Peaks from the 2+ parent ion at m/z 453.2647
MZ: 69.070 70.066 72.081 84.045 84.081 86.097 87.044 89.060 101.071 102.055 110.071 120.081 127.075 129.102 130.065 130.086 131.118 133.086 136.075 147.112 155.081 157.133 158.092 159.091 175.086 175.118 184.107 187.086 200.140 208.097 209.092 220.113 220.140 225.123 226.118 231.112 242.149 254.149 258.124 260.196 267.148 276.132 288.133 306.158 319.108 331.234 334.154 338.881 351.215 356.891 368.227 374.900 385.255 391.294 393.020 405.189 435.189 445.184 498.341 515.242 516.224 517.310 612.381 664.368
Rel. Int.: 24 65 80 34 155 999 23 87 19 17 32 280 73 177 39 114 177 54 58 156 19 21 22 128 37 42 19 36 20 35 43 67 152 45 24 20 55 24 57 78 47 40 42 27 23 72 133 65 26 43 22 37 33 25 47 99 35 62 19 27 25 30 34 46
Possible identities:
  LQFWAIK (0.95)
Modifications: none | Share of listed intensity explained: 58% | Protein: Dynamin-like protein, putative (PF3D7_1218500, Q8I5M3) | Protein positions: 918-924 | Taxon: Plasmodium falciparum | Residues the ladder does not order: L1-Q2
Fragment annotation: imm. Q-NH3 (84.045); imm. K-NH3 (84.081); imm. L/I (86.097); imm. Q (101.071); imm. F (120.081); y1-H2O (129.102); y1-NH3 (130.086); y1 (147.112); imm. W (159.091); b2-NH3 (225.123); b2 (242.149); internal WA (258.124); y2 (260.196); internal QF (276.132); internal FW-CO (306.158); y3 (331.234); internal FW (334.154); internal FWA (405.189); y4 (517.310)

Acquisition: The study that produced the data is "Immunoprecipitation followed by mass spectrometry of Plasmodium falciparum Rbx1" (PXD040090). Biological source: Plasmodium falciparum 3D7. Recorded for this sample: genotype: episomal PfRbx1-myc expression; treatment: Myc-Trap immunoprecipitation; extract: anti-Myc immunoprecipitate eluate. For digestion, trypsin was used. Precursors were fragmented using HCD; instrument: Q Exactive HF.